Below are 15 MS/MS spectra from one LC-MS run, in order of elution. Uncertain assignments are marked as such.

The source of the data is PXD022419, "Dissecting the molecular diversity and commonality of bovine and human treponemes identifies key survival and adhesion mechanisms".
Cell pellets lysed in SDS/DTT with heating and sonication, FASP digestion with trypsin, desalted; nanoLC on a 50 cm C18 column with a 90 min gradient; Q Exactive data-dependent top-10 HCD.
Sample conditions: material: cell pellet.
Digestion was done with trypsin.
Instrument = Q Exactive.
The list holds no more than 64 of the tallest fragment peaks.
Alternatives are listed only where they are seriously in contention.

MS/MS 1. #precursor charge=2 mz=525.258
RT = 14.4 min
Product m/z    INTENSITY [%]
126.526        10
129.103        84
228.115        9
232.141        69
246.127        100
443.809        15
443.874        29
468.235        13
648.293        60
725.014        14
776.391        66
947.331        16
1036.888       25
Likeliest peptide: C(cam)IKTEADGR, probability 0.90
Molecular formula: C41H72N14O16S | Calculated mass: 1048.4971 Da | Measured neutral mass: 1048.501 Da | Order taken from the database: C1-I2, T4-D7, G8-R9
Explained peaks: y2 232.141 | a2 246.127 | y6 648.293 | y7 776.391

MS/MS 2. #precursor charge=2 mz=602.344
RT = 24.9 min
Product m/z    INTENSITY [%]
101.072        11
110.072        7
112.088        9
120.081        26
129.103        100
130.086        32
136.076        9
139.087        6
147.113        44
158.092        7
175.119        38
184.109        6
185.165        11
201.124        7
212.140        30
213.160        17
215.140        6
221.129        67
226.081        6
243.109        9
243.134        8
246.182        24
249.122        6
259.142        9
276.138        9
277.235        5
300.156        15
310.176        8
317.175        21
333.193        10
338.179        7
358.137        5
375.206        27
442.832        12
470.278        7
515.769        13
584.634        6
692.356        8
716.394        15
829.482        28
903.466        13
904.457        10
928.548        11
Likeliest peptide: M(ox)KVILNQDVK, probability 0.99
Molecular formula: C52H94N14O16S | Calculated mass: 1202.6693 Da | Protein match: Large ribosomal subunit protein bL9 (rplI, A0A0B7GV99) | Measured neutral mass: 1202.673 Da | Order taken from the database: M1-K2, L5-D8
Explained peaks: Q immonium 101.072 | y1-H2O 129.103 | y1-NH3 130.086 | y1 147.113 | b2-CH4SO 212.140 | y2 246.182 | b2 276.138 | int NQD 358.137 | b3 375.206 | b4-H2O 470.278 | y6 716.394 | y7 829.482 | y8 928.548

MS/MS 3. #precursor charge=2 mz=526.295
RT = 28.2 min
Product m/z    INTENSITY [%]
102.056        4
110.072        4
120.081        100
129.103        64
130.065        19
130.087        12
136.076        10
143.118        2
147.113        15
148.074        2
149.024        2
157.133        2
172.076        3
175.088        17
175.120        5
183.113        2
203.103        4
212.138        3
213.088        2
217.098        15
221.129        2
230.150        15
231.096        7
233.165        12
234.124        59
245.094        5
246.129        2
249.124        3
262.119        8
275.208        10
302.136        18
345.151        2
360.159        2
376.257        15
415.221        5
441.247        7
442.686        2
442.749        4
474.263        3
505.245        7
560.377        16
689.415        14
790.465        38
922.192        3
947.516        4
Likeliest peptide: NFTEALTKK, probability 0.99
Molecular formula: C47H78N12O15 | Calculated mass: 1050.5710 Da | Protein match: Isochorismatase family protein (FUT82_04275, A0A0B7GSU1) | Measured neutral mass: 1050.575 Da | Order taken from the database: N1-F2, A5-L6
Explained peaks: E immonium 102.056 | F immonium 120.081 | y1-H2O 129.103 | y1-NH3 130.087 | y1 147.113 | int TE-CO 203.103 | int TK-H2O 212.138 | int TE-H2O 213.088 | int FT-CO 221.129 | int TK 230.150 | int TE 231.096 | a2 234.124 | b2-NH3 245.094 | int FT 249.124 | b2 262.119 | y2 275.208 | int TEA 302.136 | b3-H2O 345.151 | y3 376.257 | int TEAL 415.221 | y5 560.377 | y6 689.415 | y7 790.465

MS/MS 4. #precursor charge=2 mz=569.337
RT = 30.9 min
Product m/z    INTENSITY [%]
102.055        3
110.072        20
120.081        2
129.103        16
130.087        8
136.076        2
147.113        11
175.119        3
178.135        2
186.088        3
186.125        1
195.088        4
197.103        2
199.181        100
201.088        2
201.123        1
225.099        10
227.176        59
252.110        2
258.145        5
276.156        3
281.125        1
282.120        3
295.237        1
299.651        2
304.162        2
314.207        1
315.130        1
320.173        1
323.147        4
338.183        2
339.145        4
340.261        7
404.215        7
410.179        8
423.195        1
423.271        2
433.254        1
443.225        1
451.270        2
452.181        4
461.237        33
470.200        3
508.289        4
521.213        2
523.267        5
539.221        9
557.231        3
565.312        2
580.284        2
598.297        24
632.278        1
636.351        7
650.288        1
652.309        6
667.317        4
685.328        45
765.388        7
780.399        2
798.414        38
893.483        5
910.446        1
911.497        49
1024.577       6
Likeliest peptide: IILLSHGGAEK, probability 0.99
Molecular formula: C51H88N14O15 | Calculated mass: 1136.6554 Da | Protein match: NAD nucleotidase (nadN, A0AAE6ISJ6) | Measured neutral mass: 1136.659 Da | Order taken from the database: G8-A9
Explained peaks: E immonium 102.055 | H immonium 110.072 | y1-H2O 129.103 | y1-NH3 130.087 | y1 147.113 | int GGA 186.088 | int HG 195.088 | int SH-CO 197.103 | a2 199.181 | int AE 201.088 | int LS 201.123 | int SH 225.099 | b2 227.176 | int HGG 252.110 | y2-H2O 258.145 | y2 276.156 | int SHG 282.120 | y6^2+ 299.651 | int LLS 314.207 | int GGAE 315.130 | int LSH-H2O 320.173 | int HGGA 323.147 | int LSH 338.183 | int SHGG 339.145 | b3 340.261 | y4 404.215 | y5-H2O 443.225 | int LLSH 451.270 | y5 461.237 | y6-H2O 580.284 | y6 598.297 | y7-H2O 667.317 | y7 685.328 | y8-H2O 780.399 | y8 798.414 | y9-H2O 893.483 | y9 911.497 | y10 1024.577

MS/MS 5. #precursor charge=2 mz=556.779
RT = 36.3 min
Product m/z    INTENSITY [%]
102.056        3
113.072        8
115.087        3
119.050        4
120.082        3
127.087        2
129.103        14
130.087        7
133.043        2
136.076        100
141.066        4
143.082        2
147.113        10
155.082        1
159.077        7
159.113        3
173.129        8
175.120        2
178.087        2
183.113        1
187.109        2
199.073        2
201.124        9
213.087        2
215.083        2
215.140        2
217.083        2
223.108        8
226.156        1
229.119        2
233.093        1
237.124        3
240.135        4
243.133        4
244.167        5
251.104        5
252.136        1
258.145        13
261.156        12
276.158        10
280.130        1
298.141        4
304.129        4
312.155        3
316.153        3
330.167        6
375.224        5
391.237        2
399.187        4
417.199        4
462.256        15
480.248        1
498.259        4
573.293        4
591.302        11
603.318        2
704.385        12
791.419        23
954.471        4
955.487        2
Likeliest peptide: GTYSLESVEK, probability 0.99
Molecular formula: C48H77N11O19 | Calculated mass: 1111.5397 Da | Measured neutral mass: 1111.543 Da | Order taken from the database: G1-T2
Explained peaks: E immonium 102.056 | y1-H2O 129.103 | y1-NH3 130.087 | Y immonium 136.076 | b2-H2O 141.066 | y1 147.113 | b2 159.077 | int SV-CO 159.113 | int SL-CO 173.129 | int SL-H2O 183.113 | int SV 187.109 | int ES-H2O 199.073 | int SL 201.124 | int LE-CO 215.140 | int ES 217.083 | int YS-CO 223.108 | int VE 229.119 | int YS-H2O 233.093 | int LE 243.133 | int YS 251.104 | y2-H2O 258.145 | y2 276.158 | int ESV-H2O 298.141 | b3-H2O 304.129 | int SLE-H2O 312.155 | int ESV 316.153 | int SLE 330.167 | y3 375.224 | int SLES 417.199 | y4 462.256 | y5-H2O 573.293 | y5 591.302 | y6 704.385 | y7 791.419 | y8 954.471

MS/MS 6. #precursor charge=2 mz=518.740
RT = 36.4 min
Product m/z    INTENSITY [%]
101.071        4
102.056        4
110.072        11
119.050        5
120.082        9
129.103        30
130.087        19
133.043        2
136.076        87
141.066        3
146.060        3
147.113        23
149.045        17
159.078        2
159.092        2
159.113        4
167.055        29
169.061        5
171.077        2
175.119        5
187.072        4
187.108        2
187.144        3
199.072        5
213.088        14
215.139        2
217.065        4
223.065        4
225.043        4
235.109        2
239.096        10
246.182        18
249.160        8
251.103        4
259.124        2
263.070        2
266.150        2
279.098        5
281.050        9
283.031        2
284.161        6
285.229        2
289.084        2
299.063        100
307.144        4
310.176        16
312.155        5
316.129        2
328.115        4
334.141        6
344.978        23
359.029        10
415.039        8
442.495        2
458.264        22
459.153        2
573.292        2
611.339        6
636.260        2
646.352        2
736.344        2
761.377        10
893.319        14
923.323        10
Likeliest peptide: M(ox)DYSTLYK, probability 0.95
Molecular formula: C46H69N9O16S | Calculated mass: 1035.4583 Da | Measured neutral mass: 1035.465 Da | Order taken from the database: M1-D2, S4-L6
Explained peaks: y1-H2O 129.103 | y1-NH3 130.087 | Y immonium 136.076 | y1 147.113 | b2-CH4SO 199.072 | b2 263.070 | y2 310.176 | y5 611.339

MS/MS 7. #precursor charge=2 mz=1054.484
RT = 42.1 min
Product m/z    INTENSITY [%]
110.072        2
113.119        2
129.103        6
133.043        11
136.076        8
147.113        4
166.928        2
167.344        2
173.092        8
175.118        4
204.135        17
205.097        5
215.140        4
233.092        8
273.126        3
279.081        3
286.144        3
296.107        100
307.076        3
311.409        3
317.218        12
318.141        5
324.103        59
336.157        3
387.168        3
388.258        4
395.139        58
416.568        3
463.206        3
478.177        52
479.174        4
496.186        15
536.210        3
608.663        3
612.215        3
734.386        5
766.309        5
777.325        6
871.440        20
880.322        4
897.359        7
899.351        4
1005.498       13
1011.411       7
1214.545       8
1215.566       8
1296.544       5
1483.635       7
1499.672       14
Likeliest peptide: C(cam)YATIGEVGNGDHMNTALGK, probability 0.99
Molecular formula: C87H138N26O31S2 | Calculated mass: 2106.9463 Da | Protein match: Large ribosomal subunit protein uL2 (rplB, A0A0B7GXP4) | Measured neutral mass: 2106.953 Da | Order taken from the database: C1-Y2, G6-V8, G9-D12, M14-T16
Explained peaks: H immonium 110.072 | y1-H2O 129.103 | a1 133.043 | Y immonium 136.076 | y1 147.113 | int AT 173.092 | y2 204.135 | int TI 215.140 | a2 296.107 | y3 317.218 | b2 324.103 | int YAT 336.157 | y4 388.258 | b3 395.139 | b4-H2O 478.177 | b4 496.186 | y7 734.386 | b7-H2O 777.325 | y8 871.440 | y12 1214.545 | y15 1499.672

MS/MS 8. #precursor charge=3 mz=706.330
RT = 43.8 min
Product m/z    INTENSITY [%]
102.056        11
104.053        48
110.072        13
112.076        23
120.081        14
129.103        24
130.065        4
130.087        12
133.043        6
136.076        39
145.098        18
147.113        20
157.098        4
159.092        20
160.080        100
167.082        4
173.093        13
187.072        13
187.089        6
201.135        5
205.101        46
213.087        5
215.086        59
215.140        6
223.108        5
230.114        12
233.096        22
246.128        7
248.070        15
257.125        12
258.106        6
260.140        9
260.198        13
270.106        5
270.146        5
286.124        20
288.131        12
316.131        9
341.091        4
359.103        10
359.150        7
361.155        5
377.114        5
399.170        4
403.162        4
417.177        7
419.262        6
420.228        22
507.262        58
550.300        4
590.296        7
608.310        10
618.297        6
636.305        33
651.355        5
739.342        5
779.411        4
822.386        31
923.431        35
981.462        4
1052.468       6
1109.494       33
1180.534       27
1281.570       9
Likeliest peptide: EIVHEMFSYSDGATMSGKK, probability 0.90
Molecular formula: C91H141N23O31S2 | Calculated mass: 2115.9605 Da | Protein match: Tyrosine phenol-lyase (tpl, A0A0B7GY79) | Measured neutral mass: 2115.968 Da | Order taken from the database: E1-E5, F7-Y9, S10-D11, G12-A13, S16-K18
Explained peaks: a1 102.056 | M immonium 104.053 | H immonium 110.072 | F immonium 120.081 | y1-H2O 129.103 | y1-NH3 130.087 | Y immonium 136.076 | y1 147.113 | a2 215.140 | int GAT 230.114 | y4 419.262 | y5 550.300 | b5-H2O 590.296 | b5 608.310 | y6 651.355 | b6 739.342 | y8 779.411 | y10 981.462
Likely also present: MTAGETWESC(cam)IK (2+, m/z 706.82): b2 233.096 | y2 260.198 | b4 361.155 | y3 420.228 | y4 507.262 | y5 636.305 | y6 822.386 | y7 923.431 | y8 1052.468 | y9 1109.494 | y10 1180.534

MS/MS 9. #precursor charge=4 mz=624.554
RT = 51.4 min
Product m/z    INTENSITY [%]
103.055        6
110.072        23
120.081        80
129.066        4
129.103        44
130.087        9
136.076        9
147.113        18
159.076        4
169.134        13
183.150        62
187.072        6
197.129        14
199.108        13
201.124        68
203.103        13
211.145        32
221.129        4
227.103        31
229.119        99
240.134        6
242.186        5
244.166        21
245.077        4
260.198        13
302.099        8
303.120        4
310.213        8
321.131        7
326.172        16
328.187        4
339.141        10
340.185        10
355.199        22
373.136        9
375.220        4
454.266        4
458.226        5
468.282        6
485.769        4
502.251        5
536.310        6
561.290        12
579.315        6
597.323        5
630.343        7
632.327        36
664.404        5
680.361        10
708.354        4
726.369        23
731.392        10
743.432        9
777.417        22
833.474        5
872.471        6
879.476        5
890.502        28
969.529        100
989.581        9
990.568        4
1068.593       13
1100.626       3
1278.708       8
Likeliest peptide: NSHPALKDNYTFDNFVAGEDLK, probability 0.90
Molecular formula: C111H163N29O37 | Calculated mass: 2494.1765 Da | Protein match: Chromosomal replication initiator protein DnaA (dnaA, A0A0B7GSL8) | Measured neutral mass: 2494.187 Da | Order taken from the database: N1-H3, P4-F15, G18-E19
Explained peaks: H immonium 110.072 | F immonium 120.081 | y1-H2O 129.103 | y1-NH3 130.087 | Y immonium 136.076 | y1 147.113 | y2-H2O 242.186 | y2 260.198 | int GED 302.099 | b3-H2O 321.131 | b3 339.141 | int AGED 373.136 | y3 375.220 | y5 561.290 | y6 632.327 | y7 731.392
Likely also present: VEVPLPEKPVEPIVPEIKEEPK (4+, m/z 624.61): b2 229.119 | y2 244.166 | b3 328.187 | y4 502.251 | y5 630.343 | y6 743.432 | y7 872.471 | y8 969.529 | y9 1068.593

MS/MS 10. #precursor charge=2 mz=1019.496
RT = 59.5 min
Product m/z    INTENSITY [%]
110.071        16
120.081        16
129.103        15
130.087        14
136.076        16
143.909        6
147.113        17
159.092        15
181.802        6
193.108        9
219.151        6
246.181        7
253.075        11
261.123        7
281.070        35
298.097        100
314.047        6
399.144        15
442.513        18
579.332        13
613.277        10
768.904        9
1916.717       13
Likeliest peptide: C(cam)HTTIEPYLSEQWFVK, probability 0.90
Molecular formula: C94H136N22O27S | Calculated mass: 2036.9666 Da | Protein match: Valine--tRNA ligase (valS, A0A0B7H1N8) | Measured neutral mass: 2036.977 Da | Order taken from the database: C1-H2, T4-I5, E6-Q12, W13-F14
Explained peaks: H immonium 110.071 | F immonium 120.081 | y1-H2O 129.103 | y1-NH3 130.087 | Y immonium 136.076 | y1 147.113 | W immonium 159.092 | y2 246.181 | int PY 261.123 | b2 298.097 | b3 399.144 | y4 579.332 | b5 613.277

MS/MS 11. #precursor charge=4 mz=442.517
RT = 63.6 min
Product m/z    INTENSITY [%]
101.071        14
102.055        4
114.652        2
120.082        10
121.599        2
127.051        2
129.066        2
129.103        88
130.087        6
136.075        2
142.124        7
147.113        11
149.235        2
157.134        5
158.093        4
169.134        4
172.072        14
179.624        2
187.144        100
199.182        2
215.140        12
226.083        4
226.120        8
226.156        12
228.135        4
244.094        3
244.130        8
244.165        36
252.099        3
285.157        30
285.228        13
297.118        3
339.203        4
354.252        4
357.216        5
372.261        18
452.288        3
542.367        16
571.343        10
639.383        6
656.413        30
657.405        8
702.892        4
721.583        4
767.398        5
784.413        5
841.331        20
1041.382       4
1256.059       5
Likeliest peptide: TLDKLIENAINGIKPK, probability 0.90
Molecular formula: C79H139N21O24 | Calculated mass: 1766.0302 Da | Protein match: Lipoprotein (FUT82_13800, A0A0B7GT51) | Measured neutral mass: 1766.039 Da | Order taken from the database: T1-L2, D3-L5, I6-I10, G12-I13
Explained peaks: E immonium 102.055 | y1-H2O 129.103 | y1-NH3 130.087 | y1 147.113 | int NG 172.072 | a2 187.144 | b2 215.140 | int EN-H2O 226.083 | y2-H2O 226.156 | int IN 228.135 | int EN 244.094 | int DK 244.130 | y2 244.165 | int ING 285.157 | y3-H2O 354.252 | int LDK 357.216 | y3 372.261 | y5 542.367 | b5 571.343 | y6-NH3 639.383 | y6 656.413

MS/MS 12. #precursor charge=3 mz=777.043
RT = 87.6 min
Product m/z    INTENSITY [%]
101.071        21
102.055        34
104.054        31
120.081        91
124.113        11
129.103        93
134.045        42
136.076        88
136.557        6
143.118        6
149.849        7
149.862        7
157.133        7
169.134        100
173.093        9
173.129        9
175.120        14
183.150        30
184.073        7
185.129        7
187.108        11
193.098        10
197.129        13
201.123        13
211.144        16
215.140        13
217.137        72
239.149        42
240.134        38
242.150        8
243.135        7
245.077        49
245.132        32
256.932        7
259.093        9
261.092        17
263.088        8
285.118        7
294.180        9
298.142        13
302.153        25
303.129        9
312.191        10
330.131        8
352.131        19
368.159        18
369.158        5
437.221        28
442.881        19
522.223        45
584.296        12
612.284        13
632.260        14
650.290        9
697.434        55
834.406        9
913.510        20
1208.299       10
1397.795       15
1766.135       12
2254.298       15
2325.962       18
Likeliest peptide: LMGYFPITNSLEEALQKMED, probability 0.90
Molecular formula: C103H161N23O34S2 | Calculated mass: 2328.1018 Da | Protein match: Anti-sigma factor antagonist (FUT82_07460, A0A0B7H111) | Measured neutral mass: 2328.107 Da | Order taken from the database: L1-M2, Y4-F5, P6-E13, A14-L15, K17-M18
Explained peaks: Q immonium 101.071 | E immonium 102.055 | M immonium 104.054 | F immonium 120.081 | y1 134.045 | Y immonium 136.076 | a2 217.137 | y2-H2O 245.077 | b2 245.132 | y2 263.088 | int TNS-H2O 285.118 | int PIT-H2O 294.180 | b3 302.153 | int TNS 303.129 | int PIT 312.191 | int EEA 330.131 | int MGY 352.131 | int GYF 368.159 | y4 522.223 | b5 612.284 | y5 650.290 | y7 834.406

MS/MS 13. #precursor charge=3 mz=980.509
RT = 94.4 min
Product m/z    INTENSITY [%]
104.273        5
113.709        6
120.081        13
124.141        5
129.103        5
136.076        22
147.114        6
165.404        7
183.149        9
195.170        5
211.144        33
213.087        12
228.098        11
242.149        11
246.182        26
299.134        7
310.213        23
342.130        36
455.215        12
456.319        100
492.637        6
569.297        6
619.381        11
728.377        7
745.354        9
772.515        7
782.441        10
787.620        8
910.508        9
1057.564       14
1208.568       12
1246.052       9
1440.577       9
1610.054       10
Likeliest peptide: GTPDEILQTLASGTAALQDFGAYYPLVK, probability 0.90
Molecular formula: C134H207N31O43 | Calculated mass: 2938.4964 Da | Protein match: Uncharacterized protein (TPHV1_200025, A0A0B7GXQ0) | Measured neutral mass: 2938.505 Da | Order taken from the database: G1-D19, G21-A22, P25-L26
Explained peaks: F immonium 120.081 | y1-H2O 129.103 | Y immonium 136.076 | y1 147.114 | int PL-CO 183.149 | int PL 211.144 | int PD 213.087 | int LQ 242.149 | y2 246.182 | int PLV 310.213 | int PDE 342.130 | int PDEI 455.215 | y4 456.319 | y5 619.381 | y6 782.441 | y8 910.508 | y9 1057.564

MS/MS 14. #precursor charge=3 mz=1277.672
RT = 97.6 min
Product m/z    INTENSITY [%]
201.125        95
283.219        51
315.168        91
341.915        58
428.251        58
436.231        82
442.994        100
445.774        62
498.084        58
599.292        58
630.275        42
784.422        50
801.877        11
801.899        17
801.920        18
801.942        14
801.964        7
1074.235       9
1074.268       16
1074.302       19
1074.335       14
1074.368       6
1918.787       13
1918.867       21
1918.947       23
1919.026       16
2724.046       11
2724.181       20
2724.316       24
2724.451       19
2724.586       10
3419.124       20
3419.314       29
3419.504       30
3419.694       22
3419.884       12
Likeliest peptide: TVNILQDIAEGAGDLTVALPVTGNDEVTQLAIYFNR, probability 0.60
Measured neutral mass: 3829.994 Da
Explained peaks: b2 201.125 | b3 315.168 | b4 428.251 | y3 436.231 | y4 599.292 | b7 784.422 | y17-H2O 1918.947

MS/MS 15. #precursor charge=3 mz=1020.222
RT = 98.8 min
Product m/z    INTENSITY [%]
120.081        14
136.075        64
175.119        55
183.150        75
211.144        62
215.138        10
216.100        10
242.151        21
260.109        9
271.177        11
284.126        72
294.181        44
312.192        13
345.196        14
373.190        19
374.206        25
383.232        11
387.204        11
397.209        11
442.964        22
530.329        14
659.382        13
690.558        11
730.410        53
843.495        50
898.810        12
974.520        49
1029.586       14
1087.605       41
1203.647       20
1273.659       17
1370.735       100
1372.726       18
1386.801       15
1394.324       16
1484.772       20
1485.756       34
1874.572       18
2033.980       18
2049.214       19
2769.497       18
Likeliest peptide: IGAMLSFVPIYPLTANPADIMLAEELIR, probability 0.90
Molecular formula: C141H228N32O39S2 | Calculated mass: 3057.6283 Da | Protein match: 6-phospho-beta-glucosidase (bglA, A0A0B7GVP2) | Measured neutral mass: 3057.644 Da | Order taken from the database: I1-A3, L5-I10, Y11-A15, A18-D19, E25-I27
Explained peaks: F immonium 120.081 | Y immonium 136.075 | y1 175.119 | int PI-CO 183.150 | int PI 211.144 | int LT 215.138 | b3 242.151 | int GAM 260.109 | y2-NH3 271.177 | int PAD 284.126 | int PLT-H2O 294.181 | int PLT 312.192 | a4 345.196 | b4 373.190 | int PIY 374.206 | int PLTA 383.232 | int PADI 397.209 | y4 530.329 | y5 659.382 | y6 730.410 | y7 843.495 | y8 974.520 | b10 1029.586 | y9 1087.605 | y11 1273.659 | y12 1370.735 | y13 1484.772